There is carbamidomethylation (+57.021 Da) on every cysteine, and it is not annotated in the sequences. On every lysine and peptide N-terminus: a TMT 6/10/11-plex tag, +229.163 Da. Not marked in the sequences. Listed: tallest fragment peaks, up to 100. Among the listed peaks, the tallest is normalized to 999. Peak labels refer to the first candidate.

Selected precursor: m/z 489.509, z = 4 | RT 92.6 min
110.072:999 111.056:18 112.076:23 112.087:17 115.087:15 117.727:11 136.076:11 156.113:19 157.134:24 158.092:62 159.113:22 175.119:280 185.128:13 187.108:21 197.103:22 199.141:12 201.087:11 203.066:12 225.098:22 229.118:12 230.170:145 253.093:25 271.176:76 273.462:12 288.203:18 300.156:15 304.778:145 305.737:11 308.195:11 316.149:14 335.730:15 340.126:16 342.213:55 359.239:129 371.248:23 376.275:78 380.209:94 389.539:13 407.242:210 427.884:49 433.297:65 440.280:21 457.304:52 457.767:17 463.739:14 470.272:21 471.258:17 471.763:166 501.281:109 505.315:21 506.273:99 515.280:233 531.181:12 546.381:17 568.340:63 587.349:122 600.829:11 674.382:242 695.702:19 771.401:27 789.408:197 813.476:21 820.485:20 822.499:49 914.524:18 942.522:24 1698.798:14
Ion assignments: y1 = 175.119, y2 = 288.203, y3 = 359.239, y5 = 587.349, y6 = 674.382, y7 = 789.408, y8^2 = 463.739, b2 = 457.304, b5 = 813.476, b5^2 = 407.242, b6 = 942.522, b6^2 = 471.763, b7^2 = 515.280, b8^3 = 389.539, b9^3 = 427.884, y1-NH3 = 158.092, y2-NH3 = 271.176, y3-NH3 = 342.213, y4-H2O = 470.272, y4-NH3 = 471.258, y7-H2O = 771.401, b2-NH3 = 440.280, b3-NH3 = 568.340, b7-H2O^2 = 506.273, a6 = 914.524, internal-AL-CO = 157.134, internal-SV-CO = 159.113, internal-AL = 185.128, internal-SV = 187.108, internal-SH-CO = 197.103, internal-EA = 201.087, internal-DS = 203.066, internal-SH = 225.098, internal-ID = 229.118, internal-HD = 253.093, internal-VEA = 300.156, internal-SVE = 316.149, internal-SHD = 340.126, imm. H = 110.072, imm. R-NH3 = 112.087, tag ion = 230.170
Possible peptides:
#1 RAQIDESHDSVEALR | 0.99
Modifications: only the fixed ones; Formula: C78[13C]4H136N25[15N]O29; Bond coverage: 10 of 14; Source protein: Myosin (A0A023PPQ5); Observed mass: 1954.007 Da; Termini: one end was not made by the enzyme; Order not fixed by the main ion series: R1-A2, Q3-D5, V11-E12

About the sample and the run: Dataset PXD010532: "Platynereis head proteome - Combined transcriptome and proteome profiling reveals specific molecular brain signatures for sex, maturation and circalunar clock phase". Species of origin: Platynereis dumerilii. Sample details: material: head; time: immature; mixed in run: new moon and free-running full moon, immature heads. Cleaved with trypsin. Instrument and fragmentation method: Q Exactive, HCD.